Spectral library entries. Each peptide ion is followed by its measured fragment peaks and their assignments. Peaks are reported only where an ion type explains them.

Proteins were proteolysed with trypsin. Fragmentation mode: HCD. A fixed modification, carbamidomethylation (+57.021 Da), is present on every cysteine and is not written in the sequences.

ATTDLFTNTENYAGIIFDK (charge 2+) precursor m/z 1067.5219
145.097 13 a2
147.113 21 y1
173.092 36 b2
199.071 5 internal-TD-H2O
201.123 8 internal-DL-CO
216.098 8 internal-TN
217.081 15 internal-TD
229.118 14 internal-DL
233.165 12 internal-LF-CO
244.130 5 y2-H2O
249.123 5 internal-FT
256.129 19 b3-H2O
261.160 15 internal-LF
262.140 54 y2
284.197 8 internal-GII
300.120 14 internal-TTD-H2O
312.155 6 internal-TDL-H2O
318.129 25 internal-TTD
330.165 24 internal-TDL
371.156 36 b4-H2O
376.186 16 internal-DLF
389.167 68 b4
406.172 6 internal-NYAG
409.208 90 y3
431.215 11 internal-TTDL
464.214 5 internal-FTNT
474.257 28 a5
477.235 7 internal-TDLF
484.240 32 b5-H2O
502.250 35 b5
522.292 100 y4
621.324 6 a6
631.310 18 b6-H2O
635.376 17 y5
649.316 15 b6
692.399 76 y6
732.350 15 b7-H2O
750.365 6 b7
763.435 51 y7
864.410 8 b8
926.498 25 y8
1040.541 39 y9
1169.579 28 y10
1252.629 6 y11-H2O
1253.614 5 y11-NH3
1270.632 35 y11
1366.671 6 y12-H2O
1367.647 16 y12-NH3
1384.674 47 y12
1468.700 30 y13-NH3
1485.723 86 y13
1486.724 87 y13 M+1
1614.792 6 y14-H2O
1615.775 20 y14-NH3
1632.794 45 y14
1633.792 59 y14 M+1
1745.882 7 y15
Match probability: 99%

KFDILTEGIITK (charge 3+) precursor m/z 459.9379
143.118 9 internal-GI-CO
147.113 25 y1
169.061 2 internal-EG-H2O
171.113 7 internal-GI
187.071 6 internal-EG
187.144 6 internal-LT-CO
197.129 2 internal-LT-H2O
201.123 6 internal-DI-CO
203.102 16 internal-TE-CO
213.087 3 internal-TE-H2O
215.139 12 internal-LT
229.118 6 internal-DI
230.150 15 y2-H2O
231.098 18 internal-TE
248.159 70 y2
258.162 2 b2-H2O
259.144 2 b2-NH3
263.102 9 internal-FD
270.109 2 internal-TEG-H2O
276.170 7 b2
282.144 2 internal-EGI-H2O
284.197 8 internal-GII
288.118 16 internal-TEG
300.156 12 internal-EGI
342.199 3 internal-DIL
343.236 2 y3-H2O
350.705 4 b6-H2O 2+
359.713 2 b6 2+
361.244 53 y3
373.184 11 b3-H2O
376.186 10 internal-FDI
385.245 7 internal-GIIT
391.197 26 b3
413.241 2 internal-EGII
428.763 2 y8-H2O 2+
474.329 9 y4
476.286 35 a4
486.271 17 b4-H2O
487.259 10 b4-NH3
489.270 5 internal-FDIL
504.282 100 b4
531.350 73 y5
589.372 20 a5
599.355 2 b5-H2O
617.365 30 b5
642.383 14 y6-H2O
660.392 43 y6
700.400 17 b6-H2O
718.416 6 b6
743.434 6 y7-H2O
761.440 52 y7
856.514 8 y8-H2O
886.470 6 b8-H2O
904.486 2 b8
999.547 2 b9-H2O
Match probability: 99%